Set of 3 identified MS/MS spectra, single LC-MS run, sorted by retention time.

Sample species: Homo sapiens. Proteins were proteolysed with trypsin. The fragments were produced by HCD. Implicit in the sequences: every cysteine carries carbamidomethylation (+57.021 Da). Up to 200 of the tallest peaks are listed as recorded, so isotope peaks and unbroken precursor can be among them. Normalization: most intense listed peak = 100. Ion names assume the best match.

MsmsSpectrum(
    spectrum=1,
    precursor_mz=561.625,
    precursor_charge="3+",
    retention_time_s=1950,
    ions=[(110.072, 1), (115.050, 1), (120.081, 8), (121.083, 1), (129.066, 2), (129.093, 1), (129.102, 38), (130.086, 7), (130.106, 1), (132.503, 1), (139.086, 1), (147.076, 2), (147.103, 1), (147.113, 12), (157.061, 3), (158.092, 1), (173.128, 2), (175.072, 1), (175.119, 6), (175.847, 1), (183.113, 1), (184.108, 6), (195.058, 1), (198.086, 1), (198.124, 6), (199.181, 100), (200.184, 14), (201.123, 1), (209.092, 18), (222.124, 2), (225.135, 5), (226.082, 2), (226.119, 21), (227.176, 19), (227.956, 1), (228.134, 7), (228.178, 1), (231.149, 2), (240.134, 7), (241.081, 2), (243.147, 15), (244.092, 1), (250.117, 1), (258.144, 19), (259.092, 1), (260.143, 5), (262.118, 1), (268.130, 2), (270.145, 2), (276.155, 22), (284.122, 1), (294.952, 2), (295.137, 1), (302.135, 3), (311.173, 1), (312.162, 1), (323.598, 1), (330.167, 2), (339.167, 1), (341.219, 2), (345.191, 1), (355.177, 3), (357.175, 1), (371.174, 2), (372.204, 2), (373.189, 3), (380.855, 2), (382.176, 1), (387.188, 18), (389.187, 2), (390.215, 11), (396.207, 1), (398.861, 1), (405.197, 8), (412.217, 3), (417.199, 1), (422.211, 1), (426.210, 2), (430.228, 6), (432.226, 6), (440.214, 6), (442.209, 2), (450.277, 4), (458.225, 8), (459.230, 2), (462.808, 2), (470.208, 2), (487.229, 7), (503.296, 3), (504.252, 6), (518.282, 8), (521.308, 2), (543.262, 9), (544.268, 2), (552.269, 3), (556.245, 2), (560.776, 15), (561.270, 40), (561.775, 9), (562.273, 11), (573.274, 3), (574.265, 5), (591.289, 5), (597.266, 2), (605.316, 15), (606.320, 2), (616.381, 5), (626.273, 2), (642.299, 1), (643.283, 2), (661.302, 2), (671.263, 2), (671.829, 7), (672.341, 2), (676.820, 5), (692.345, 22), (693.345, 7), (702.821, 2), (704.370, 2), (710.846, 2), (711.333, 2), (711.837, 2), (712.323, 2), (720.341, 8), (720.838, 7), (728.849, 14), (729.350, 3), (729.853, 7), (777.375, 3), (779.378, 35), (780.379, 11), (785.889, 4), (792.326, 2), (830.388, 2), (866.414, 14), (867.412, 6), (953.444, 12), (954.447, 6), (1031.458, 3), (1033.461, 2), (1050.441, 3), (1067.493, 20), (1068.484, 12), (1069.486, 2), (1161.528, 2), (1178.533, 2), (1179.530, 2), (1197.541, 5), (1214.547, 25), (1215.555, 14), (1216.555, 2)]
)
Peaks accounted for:
  120.08 Imm-F
  121.08 Imm-F+i
  129.10 y1-H2O
  130.09 y1-NH3
  130.11 y1-H2O+i
  147.08 SS-CO internal
  147.11 y1
  157.06 SS-H2O internal
  173.13 SL-CO internal
  175.07 SS internal
  183.11 SL-H2O internal
  199.18 a2
  200.18 a2+i
  201.12 SL internal
  227.18 b2
  228.13 IN internal
  228.18 b2+i
  241.08 EE-H2O internal
  243.15 NK internal
  258.14 y2-H2O
  259.09 EE internal
  262.12 FN internal
  276.16 y2
  330.17 SLE internal
  341.22 b3
  387.19 y3-H2O
  390.22 NKF internal
  405.20 y3
  417.20 SSLE internal
  503.30 INKF internal
  518.28 y4
  605.32 y5
  606.32 y5+i
  616.38 b5
  671.83 y12(2+)
  692.35 y6
  693.35 y6+i
  720.34 y13-NH3(2+)
  720.84 y13-NH3(2+)+i
  728.85 y13(2+)
  729.35 y13(2+)+i
  779.38 y7
  780.38 y7+i
  866.41 y8
  867.41 y8+i
  953.44 y9
  954.45 y9+i
  1067.49 y10
  1214.55 y11
  1215.56 y11+i
  1216.56 y11+2i
Ranking:
#1 LINKFNSSSSSLEEK	almost certain
Intensity explained: 60%
Source protein: Nucleotide exchange factor SIL1 (SIL1, Q9H173)

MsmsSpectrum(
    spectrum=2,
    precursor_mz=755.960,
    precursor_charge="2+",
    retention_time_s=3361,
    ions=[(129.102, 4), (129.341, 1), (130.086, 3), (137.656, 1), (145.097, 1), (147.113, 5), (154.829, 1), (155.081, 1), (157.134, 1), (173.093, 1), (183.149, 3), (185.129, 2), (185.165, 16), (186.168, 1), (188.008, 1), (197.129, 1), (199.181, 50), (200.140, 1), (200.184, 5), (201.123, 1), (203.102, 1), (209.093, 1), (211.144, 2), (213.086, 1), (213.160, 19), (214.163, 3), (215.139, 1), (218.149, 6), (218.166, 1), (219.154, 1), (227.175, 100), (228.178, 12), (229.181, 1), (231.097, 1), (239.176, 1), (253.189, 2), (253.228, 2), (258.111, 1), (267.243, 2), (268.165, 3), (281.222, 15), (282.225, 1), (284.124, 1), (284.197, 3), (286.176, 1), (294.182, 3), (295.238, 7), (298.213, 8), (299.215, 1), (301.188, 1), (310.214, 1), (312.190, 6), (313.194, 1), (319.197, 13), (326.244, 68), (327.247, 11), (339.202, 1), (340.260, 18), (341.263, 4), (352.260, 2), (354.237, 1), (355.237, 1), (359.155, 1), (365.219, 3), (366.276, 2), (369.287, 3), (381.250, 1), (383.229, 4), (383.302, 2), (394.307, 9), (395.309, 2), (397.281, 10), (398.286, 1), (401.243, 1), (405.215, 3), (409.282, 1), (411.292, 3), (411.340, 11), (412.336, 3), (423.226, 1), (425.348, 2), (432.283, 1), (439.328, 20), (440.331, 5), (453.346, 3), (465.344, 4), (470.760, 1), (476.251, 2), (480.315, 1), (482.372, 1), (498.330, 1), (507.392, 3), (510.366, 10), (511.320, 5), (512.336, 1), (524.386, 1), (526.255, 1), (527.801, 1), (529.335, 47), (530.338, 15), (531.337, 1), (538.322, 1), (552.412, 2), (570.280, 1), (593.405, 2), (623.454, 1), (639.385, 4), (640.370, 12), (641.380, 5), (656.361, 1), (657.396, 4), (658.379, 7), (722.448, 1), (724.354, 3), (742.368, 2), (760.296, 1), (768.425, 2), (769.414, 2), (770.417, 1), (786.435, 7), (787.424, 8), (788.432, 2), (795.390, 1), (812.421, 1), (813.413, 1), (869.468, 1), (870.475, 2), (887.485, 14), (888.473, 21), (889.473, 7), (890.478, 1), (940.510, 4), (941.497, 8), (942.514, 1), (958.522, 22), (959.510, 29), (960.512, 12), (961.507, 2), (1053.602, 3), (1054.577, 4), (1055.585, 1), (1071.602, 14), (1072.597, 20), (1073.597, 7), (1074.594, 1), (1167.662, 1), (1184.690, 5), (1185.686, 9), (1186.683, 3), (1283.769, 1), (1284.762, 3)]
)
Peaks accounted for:
  129.10 y1-H2O
  130.09 y1-NH3
  145.10 AT-CO internal
  147.11 y1
  155.08 AT-H2O internal
  157.13 LA-CO internal
  173.09 AT internal
  183.15 PL-CO internal
  185.13 LA internal
  185.17 LV-CO internal
  186.17 LV-CO internal+i
  197.13 LT-H2O internal
  199.18 a2
  200.14 y2-H2O
  200.18 a2+i
  201.12 y2-NH3
  203.10 TE-CO internal
  211.14 PL internal
  213.09 TE-H2O internal
  213.16 LV internal
  214.16 LV internal+i
  215.14 LT internal
  218.15 y2
  219.15 y2+i
  227.18 b2
  228.18 b2+i
  229.18 b2+2i
  231.10 TE internal
  258.11 EQ internal
  268.17 LAT-H2O internal
  286.18 LAT internal
  294.18 PLT-H2O internal
  298.21 ILA internal
  299.22 ILA internal+i
  301.19 y3-H2O
  312.19 PLT internal
  313.19 PLT internal+i
  319.20 y3
  326.24 b3
  327.25 b3+i
  339.20 QPL internal
  359.16 TEQ internal
  383.23 PLTA internal
  397.28 VILA internal
  398.29 VILA internal+i
  432.28 y4
  439.33 b4
  440.33 b4+i
  470.76 y9-H2O(2+)
  511.32 y5-H2O
  529.34 y5
  530.34 y5+i
  531.34 y5+2i
  552.41 b5
  623.45 b6
  639.39 y6-H2O
  640.37 y6-NH3
  657.40 y6
  768.43 y7-H2O
  769.41 y7-NH3
  770.42 y7-NH3+i
  786.44 y7
  869.47 y8-H2O
  870.48 y8-H2O+i
  887.49 y8
  940.51 y9-H2O
  941.50 y9-NH3
  958.52 y9
  1053.60 y10-H2O
  1054.58 y10-NH3
  1055.59 y10-NH3+i
  1071.60 y10
  1072.60 y10+i
  1073.60 y10+2i
  1074.59 y10+3i
  1167.66 y11-NH3
  1184.69 y11
  1185.69 y11+i
  1186.68 y11+2i
Ranking:
#1 LLVILATEQPLTAK isolated at M+1	highly likely
Intensity explained: 71%
Source protein: Nucleotide exchange factor SIL1 (SIL1, Q9H173)

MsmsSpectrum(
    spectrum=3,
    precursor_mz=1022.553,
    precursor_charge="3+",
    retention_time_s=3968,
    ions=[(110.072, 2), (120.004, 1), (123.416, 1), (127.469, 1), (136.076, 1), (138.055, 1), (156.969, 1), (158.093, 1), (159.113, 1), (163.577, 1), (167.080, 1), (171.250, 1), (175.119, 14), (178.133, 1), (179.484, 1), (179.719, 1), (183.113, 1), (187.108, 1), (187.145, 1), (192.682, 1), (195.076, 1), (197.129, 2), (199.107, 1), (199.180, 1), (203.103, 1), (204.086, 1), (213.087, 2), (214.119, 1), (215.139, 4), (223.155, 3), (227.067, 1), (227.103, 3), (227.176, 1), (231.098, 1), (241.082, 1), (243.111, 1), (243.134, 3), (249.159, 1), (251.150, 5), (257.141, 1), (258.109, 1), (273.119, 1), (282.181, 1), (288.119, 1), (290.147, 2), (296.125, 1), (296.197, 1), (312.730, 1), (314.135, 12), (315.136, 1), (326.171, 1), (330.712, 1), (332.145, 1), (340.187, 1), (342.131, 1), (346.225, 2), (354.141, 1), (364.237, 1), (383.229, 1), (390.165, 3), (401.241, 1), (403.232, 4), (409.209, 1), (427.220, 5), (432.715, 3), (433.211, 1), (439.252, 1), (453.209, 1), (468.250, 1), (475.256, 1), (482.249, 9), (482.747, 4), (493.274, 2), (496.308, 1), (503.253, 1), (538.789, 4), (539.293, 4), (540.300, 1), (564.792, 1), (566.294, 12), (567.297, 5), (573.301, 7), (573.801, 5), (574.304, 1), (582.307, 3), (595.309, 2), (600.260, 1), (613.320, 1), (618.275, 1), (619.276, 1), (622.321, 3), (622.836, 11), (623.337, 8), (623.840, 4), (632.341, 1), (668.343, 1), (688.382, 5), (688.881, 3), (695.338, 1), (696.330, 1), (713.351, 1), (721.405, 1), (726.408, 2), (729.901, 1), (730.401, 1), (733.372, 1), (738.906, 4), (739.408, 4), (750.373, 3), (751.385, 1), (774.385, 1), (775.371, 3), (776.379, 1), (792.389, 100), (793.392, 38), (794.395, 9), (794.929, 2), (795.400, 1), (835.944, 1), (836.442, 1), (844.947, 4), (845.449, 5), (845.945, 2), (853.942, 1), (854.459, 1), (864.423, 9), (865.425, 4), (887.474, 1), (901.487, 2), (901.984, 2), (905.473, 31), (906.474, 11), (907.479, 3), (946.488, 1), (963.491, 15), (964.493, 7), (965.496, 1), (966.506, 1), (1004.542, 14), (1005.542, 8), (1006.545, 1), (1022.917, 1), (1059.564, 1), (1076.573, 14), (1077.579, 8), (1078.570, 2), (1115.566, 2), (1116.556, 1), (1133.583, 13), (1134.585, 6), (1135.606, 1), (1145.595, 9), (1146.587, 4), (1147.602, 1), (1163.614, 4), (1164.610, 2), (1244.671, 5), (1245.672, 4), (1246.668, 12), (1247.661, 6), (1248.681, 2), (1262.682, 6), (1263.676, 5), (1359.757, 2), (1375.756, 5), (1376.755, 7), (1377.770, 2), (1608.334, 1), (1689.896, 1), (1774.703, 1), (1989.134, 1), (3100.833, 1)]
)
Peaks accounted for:
  110.07 Imm-H
  136.08 Imm-Y
  158.09 y1-NH3
  159.11 SV-CO internal
  175.12 y1
  187.11 SV internal
  187.15 IT-CO internal
  197.13 IT-H2O internal
  199.11 PE-CO internal
  199.18 LI-CO internal
  203.10 TE-CO internal
  213.09 TE-H2O internal
  214.12 NV internal
  215.14 IT internal
  223.16 a2
  227.10 PE internal
  227.18 LI internal
  231.10 TE internal
  243.11 QN internal
  243.13 IE internal
  251.15 b2
  258.11 EQ internal
  273.12 y2-NH3
  290.15 y2
  314.14 TET-H2O internal
  315.14 TET-H2O internal+i
  332.15 TET internal
  340.19 LPE internal
  346.23 b3-H2O
  364.24 b3
  390.17 PEY internal
  401.24 SVIT internal
  403.23 y3
  432.72 b7(2+)
  482.25 b8(2+)
  482.75 b8(2+)+i
  493.27 b4
  503.25 LPEY internal
  538.79 b9(2+)
  539.29 b9(2+)+i
  566.29 y4
  567.30 y4+i
  573.30 b10-H2O(2+)
  573.80 b10-H2O(2+)+i
  574.30 b10-H2O(2+)+2i
  582.31 b10(2+)
  618.28 PEYLD internal
  619.28 PEYLD internal+i
  622.32 b5
  622.84 b11-H2O(2+)
  623.34 b11-H2O(2+)+i
  623.84 b11-H2O(2+)+2i
  688.38 b12(2+)
  688.88 b12(2+)+i
  695.34 y5
  729.90 b13-H2O(2+)
  730.40 b13-H2O(2+)+i
  738.91 b13(2+)
  739.41 b13(2+)+i
  750.37 b6
  774.39 y6-H2O
  775.37 y6-NH3
  776.38 y6-NH3+i
  792.39 y6
  793.39 y6+i
  794.40 y6+2i
  795.40 y6+3i
  844.95 b15-H2O(2+)
  845.45 b15-NH3(2+)
  845.95 b15-NH3(2+)+i
  853.94 b15(2+)
  864.42 b7
  865.43 b7+i
  887.47 y7-H2O
  901.49 b16-H2O(2+)
  901.98 b16-NH3(2+)
  905.47 y7
  906.47 y7+i
  907.48 y7+2i
  963.49 b8
  964.49 b8+i
  965.50 b8+2i
  966.51 b8+3i
  1004.54 y8
  1005.54 y8+i
  1006.55 y8+2i
  1076.57 b9
  1077.58 b9+i
  1115.57 y9-H2O
  1133.58 y9
  1134.59 y9+i
  1135.61 a10
  1145.60 b10-H2O
  1163.61 b10
  1164.61 b10+i
  1244.67 b11-H2O
  1245.67 b11-H2O+i
  1246.67 y10
  1247.66 y10+i
  1262.68 b11
  1263.68 b11+i
  1359.76 y11
  1375.76 b12
  1376.76 b12+i
  1377.77 b12+2i
Ranking:
#1 HLIEEQNVISVITETLLEVLPEYLDR	almost certain
Intensity explained: 90%
Source protein: E3 ubiquitin-protein ligase UBR1 (UBR1, Q8IWV7)